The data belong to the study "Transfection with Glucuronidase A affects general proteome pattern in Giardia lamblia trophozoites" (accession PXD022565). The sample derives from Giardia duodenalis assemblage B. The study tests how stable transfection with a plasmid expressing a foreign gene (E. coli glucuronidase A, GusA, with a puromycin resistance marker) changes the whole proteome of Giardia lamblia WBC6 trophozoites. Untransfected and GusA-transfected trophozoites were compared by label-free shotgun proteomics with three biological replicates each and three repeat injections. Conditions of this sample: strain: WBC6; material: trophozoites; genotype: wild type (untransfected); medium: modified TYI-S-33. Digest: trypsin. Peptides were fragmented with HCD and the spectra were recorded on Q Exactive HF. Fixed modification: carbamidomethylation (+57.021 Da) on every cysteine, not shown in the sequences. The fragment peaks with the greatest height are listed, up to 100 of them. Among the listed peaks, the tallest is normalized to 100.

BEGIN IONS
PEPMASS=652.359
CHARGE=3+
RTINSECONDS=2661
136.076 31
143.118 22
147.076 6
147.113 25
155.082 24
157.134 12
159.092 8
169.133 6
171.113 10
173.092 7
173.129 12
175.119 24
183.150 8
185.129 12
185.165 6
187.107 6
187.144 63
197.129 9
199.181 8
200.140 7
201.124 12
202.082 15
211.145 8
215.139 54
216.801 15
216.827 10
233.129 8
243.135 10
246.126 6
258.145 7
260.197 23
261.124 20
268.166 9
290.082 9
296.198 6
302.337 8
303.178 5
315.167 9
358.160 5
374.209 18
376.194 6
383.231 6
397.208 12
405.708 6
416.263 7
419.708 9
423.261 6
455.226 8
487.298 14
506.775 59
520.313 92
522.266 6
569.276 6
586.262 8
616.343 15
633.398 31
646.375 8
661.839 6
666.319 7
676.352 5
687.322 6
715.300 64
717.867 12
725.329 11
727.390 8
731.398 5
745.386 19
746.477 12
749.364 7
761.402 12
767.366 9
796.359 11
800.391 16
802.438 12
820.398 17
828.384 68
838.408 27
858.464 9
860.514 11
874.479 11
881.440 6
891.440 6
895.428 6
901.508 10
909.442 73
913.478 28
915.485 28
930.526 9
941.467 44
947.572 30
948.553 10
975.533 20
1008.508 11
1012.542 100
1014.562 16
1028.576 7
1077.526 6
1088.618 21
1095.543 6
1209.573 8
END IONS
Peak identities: {"y1": 147.11, "y2": 260.20, "y3": 423.26, "y4": 520.31, "y5": 633.40, "y6": 746.48, "y7": 860.51, "y8": 947.57, "b2": 185.13, "b5": 522.27, "b7": 666.32, "b8": 767.37, "b9": 838.41, "b9^2+": 419.71, "b10": 909.44, "b10^2+": 455.23, "b11": 1008.51, "b12": 1095.54, "b13": 1209.57, "b14^2+": 661.84, "y8-NH3": 930.53, "b8-H2O": 749.36, "b9-H2O": 820.40, "b10-H2O": 891.44, "b12-H2O": 1077.53, "a2": 157.13, "int AVS": 258.15, "int SNL": 315.17, "int LPY": 374.21, "Y immonium": 136.08}
Peptide: LAAEHGSTAAVSNLLPYLK
Assignment confidence: high, 99%
Mods: none; Calculated mass: 1954.0524 Da; Intensity explained: 32%; Cleavage: one end was not made by the enzyme; Order taken from the database: L1-A2, A3-H5, G6-S7